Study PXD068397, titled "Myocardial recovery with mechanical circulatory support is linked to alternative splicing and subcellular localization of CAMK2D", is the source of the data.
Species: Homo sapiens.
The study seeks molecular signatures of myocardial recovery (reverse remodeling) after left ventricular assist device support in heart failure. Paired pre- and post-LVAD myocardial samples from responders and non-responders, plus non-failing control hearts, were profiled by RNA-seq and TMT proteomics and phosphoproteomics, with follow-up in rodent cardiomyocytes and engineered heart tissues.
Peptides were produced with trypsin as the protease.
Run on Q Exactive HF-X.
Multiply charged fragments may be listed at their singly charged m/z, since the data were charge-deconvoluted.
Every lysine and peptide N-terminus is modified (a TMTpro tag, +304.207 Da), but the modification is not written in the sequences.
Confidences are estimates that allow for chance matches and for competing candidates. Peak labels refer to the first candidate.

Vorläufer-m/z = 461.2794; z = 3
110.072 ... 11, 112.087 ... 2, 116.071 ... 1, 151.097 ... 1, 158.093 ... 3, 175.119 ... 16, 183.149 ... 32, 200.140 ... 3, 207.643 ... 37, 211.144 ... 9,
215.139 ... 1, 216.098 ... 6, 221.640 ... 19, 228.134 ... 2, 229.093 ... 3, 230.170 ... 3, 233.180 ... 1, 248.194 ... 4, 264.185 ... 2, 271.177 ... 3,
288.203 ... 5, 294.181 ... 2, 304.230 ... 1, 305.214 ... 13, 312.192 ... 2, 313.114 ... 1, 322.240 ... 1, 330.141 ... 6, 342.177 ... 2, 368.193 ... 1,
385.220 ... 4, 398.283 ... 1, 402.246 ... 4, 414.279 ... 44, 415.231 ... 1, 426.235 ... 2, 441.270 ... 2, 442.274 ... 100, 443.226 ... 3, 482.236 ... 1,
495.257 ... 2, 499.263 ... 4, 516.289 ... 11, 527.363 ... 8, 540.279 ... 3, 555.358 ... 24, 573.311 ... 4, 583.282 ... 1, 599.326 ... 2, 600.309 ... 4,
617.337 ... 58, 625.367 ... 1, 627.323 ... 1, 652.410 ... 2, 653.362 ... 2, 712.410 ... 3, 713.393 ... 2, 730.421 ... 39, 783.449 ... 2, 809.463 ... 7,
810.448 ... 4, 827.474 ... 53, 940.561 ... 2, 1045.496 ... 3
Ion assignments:
mz,ion
175.12,y1
288.20,y2
402.25,y3
516.29,y4
617.34,y5
730.42,y6
827.47,y7
940.56,y8
442.27,b1
221.64,b1++
555.36,b2
652.41,b3
158.09,y1-NH3
271.18,y2-NH3
385.22,y3-NH3
499.26,y4-NH3
599.33,y5-H2O
600.31,y5-NH3
712.41,y6-H2O
713.39,y6-NH3
809.46,y7-H2O
810.45,y7-NH3
414.28,a1
527.36,a2
183.15,internal LP-CO
200.14,internal NI-CO
211.14,internal LP
215.14,internal LT
216.10,internal TN
228.13,internal NI
229.09,internal NN
294.18,internal PLT-H2O
312.19,internal PLT
330.14,internal TNN
342.18,internal NNI
426.24,internal PLTN
443.23,internal LTNN
540.28,internal PLTNN
653.36,internal PLTNNI
110.07,H immonium
112.09,R-NH3 immonium
305.21,cleaved tag
Best match: HLPLTNNIR (confidence 99%)
Modified residues: only the fixed ones
Explained intensity: 88%
Backbone bonds with an ion: 8 of 8
Taxon: Homo sapiens
Neutral mass: 1380.816 Da
Stretches of unproven order: none